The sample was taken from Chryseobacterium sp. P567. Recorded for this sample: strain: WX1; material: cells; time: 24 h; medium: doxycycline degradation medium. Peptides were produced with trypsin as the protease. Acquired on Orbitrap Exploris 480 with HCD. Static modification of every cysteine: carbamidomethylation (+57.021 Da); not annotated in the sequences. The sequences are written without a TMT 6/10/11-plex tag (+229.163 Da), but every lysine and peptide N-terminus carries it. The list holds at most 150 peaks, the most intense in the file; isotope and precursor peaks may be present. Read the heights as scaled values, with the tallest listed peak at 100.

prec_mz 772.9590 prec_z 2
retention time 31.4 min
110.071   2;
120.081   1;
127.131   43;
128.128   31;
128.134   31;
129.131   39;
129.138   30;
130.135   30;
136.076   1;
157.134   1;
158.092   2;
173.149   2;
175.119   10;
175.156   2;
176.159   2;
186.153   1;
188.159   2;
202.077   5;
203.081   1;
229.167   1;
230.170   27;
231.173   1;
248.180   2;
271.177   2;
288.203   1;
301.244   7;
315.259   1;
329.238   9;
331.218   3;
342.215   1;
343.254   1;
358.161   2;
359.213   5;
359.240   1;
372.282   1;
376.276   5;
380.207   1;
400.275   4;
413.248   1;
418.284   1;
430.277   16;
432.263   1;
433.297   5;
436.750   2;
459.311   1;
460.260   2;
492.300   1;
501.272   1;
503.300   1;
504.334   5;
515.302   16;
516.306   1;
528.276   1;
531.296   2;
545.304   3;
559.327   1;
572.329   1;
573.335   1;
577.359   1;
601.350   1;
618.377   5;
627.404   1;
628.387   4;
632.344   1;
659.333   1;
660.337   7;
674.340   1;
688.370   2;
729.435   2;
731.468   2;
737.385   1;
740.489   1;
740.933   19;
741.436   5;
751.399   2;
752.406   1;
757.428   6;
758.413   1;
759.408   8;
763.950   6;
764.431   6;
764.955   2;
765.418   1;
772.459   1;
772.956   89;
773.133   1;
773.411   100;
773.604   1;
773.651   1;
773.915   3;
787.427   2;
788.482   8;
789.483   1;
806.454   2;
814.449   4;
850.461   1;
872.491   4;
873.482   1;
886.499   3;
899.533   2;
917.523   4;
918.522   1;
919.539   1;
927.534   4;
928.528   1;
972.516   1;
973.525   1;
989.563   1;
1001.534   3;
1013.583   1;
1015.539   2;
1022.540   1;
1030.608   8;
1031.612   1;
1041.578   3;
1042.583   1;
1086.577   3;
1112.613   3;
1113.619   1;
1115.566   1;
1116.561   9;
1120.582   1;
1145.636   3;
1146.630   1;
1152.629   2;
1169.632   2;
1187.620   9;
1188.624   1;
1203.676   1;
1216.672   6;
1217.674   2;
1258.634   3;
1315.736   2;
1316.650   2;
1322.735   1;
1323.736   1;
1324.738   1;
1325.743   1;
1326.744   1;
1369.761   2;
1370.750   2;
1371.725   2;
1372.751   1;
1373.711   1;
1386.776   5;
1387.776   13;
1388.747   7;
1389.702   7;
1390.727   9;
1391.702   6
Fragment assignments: 127.131: tag reporter, 128.128: tag reporter, 128.134: tag reporter, 129.131: tag reporter, 129.138: tag reporter, 130.135: tag reporter, 230.170: tag ion, 231.173: tag ion iso1, 301.244: a1, 329.238: b1, 358.161: int DLE, 372.282: a2, 376.276: y1, 400.275: b2, 433.297: y2, 504.334: y3, 515.302: b3, 516.306: b3 iso1, 601.350: y4-17, 618.377: y4, 628.387: b4, 729.435: a5, 757.428: b5, 763.950: precursor-18^2, 772.956: precursor^2, 788.482: y6, 789.483: y6 iso1, 814.449: b6, 899.533: a7, 917.523: y7, 918.522: y7 iso1, 927.534: b7, 1013.583: y8-17, 1030.608: y8, 1031.612: y8 iso1, 1041.578: b8, 1042.583: b8 iso1, 1112.613: b9, 1113.619: b9 iso1, 1145.636: y9, 1146.630: y9 iso1, 1169.632: b10, 1216.672: y10, 1217.674: y10 iso1
Call: VADLEGLNAGK - very strong
Modifications: only the fixed ones
Chemical formula: C62[13C]8H119N15[15N]2O21
Mass error: +3.8 ppm
Matched intensity: 56%
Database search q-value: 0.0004
Cleavage: one end was not made by the enzyme